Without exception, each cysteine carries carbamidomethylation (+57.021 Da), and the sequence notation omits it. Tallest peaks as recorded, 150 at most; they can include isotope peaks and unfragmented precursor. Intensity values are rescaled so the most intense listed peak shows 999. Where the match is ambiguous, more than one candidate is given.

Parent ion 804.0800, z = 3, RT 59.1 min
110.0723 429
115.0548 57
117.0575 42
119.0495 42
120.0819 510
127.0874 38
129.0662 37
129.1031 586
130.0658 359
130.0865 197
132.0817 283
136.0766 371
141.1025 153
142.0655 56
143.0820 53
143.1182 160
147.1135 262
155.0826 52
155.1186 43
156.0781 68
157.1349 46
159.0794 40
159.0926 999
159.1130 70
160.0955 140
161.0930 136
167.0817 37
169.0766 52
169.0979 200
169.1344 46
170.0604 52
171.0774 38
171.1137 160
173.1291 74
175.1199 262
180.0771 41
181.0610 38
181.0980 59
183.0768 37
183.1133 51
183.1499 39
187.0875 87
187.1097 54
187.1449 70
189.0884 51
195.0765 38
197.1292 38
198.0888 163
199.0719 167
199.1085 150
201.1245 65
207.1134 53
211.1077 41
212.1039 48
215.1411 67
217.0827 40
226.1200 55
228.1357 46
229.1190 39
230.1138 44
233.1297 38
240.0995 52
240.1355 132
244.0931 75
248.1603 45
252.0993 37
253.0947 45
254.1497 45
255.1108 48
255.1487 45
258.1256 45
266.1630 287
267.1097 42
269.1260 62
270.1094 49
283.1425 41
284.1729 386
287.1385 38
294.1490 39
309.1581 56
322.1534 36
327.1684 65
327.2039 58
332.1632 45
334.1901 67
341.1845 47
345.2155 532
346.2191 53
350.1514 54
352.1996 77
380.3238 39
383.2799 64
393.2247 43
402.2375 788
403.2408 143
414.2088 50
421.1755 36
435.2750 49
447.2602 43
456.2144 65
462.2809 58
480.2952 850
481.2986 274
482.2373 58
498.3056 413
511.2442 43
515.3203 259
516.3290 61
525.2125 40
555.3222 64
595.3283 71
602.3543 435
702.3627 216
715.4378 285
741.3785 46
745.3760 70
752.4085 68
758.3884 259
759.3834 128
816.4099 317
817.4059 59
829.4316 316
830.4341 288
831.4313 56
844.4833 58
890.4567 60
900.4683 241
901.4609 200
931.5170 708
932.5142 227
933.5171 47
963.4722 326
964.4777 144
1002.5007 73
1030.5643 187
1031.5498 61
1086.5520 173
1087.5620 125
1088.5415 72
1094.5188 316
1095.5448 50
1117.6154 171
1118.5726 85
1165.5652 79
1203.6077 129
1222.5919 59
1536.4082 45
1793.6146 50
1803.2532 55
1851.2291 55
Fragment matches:
y1 +K: 147.1135
y2 +T: 248.1603
y3 +P: 345.2155
y4 +G: 402.2375
y5 +L: 515.3203
y6 +S: 602.3543
y7 +L: 715.4378
y8 +E: 844.4833
y9 +S: 931.5170
y11 +SV: 1117.6154
b3 +RLL: 383.2799
b4 +D: 498.3056
b5 +G: 555.3222
b6 +M(ox): 702.3627
b7 +N: 816.4099
b8 +F: 963.4722
b8++: 482.2373
b9 +M: 1094.5188
b10 +A: 1165.5652
y1-H2O: 129.1031
y1-NH3: 130.0865
y3-H2O: 327.2039
y21-H2O++: 1118.5726
b2-NH3++: 127.0874
b4-H2O: 480.2952
b7-CH4SO: 752.4085
int(LG-CO): 143.1182
int(GP): 155.0826
int(SV-CO): 159.1130
int(SV-H2O): 169.0979
int(LG): 171.1137
int(LS-CO): 173.1291
int(PT-H2O): 181.0980
int(LS-H2O): 183.1133
int(SV): 187.1097
int(SE-CO): 189.0884
int(SE-H2O): 199.0719
int(PT): 199.1085
int(LS): 201.1245
int(SE): 217.0827
int(LD): 229.1190
int(AQS-H2O): 269.1260
int(AQS): 287.1385
immonium F: 120.0819
y3 iso1: 346.2191
y4 iso1: 403.2408
b4-H2O iso1: 481.2986
b7 iso1: 817.4059
y9 iso1: 932.5142
y9 iso2: 933.5171
b8 iso1: 964.4777
Possible sequences:
- RLLDGM(ox)NFMAQSVSELSLGPTK (99%)
Mods: oxidation on M6
Elemental formula: C103H172N28O34S2
Calculated mass: 2409.2032 Da
Matched intensity: 51%
Backbone bonds with an ion: 18 of 21
From protein: Zinc finger FYVE domain-containing protein 1 (ZFYVE1, Q9HBF4)
Location: 559-580
Species: Homo sapiens
Neutral mass: 2409.218 Da

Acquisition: The origin of the sample is Homo sapiens. MS/MS fragmentation: HCD.